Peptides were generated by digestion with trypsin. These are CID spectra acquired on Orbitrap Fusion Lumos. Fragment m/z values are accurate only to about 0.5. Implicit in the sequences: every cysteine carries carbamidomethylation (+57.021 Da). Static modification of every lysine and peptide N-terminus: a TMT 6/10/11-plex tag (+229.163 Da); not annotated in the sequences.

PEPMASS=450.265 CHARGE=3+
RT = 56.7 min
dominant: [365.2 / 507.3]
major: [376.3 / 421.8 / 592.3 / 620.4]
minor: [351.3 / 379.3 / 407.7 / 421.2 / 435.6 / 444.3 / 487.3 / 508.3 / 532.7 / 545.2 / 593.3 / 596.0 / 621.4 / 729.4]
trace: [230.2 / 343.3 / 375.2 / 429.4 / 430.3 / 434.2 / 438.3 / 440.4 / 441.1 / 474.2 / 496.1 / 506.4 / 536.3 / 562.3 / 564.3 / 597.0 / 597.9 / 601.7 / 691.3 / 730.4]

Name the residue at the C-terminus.
Lysine, K.

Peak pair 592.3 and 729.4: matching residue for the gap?
The peaks are 137.1 apart, matching histidine (H) with residue mass 137.1.

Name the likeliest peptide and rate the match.
GFSAHLMK
Conf.: confident, 98%
Lower-ranked matches: none found

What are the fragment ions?
376.3 is y1, 507.3 is y2, 620.4 is y3, 379.3 is y4(2+), 592.3 is b4, 729.4 is b5, 365.2 is b5(2+), 421.8 is b6(2+), 487.3 is b7(2+), 444.3 is precursor-H2O(3+), 508.3 is y2 iso1, 593.3 is b4 iso1, 621.4 is y3 iso1, 730.4 is b5 iso1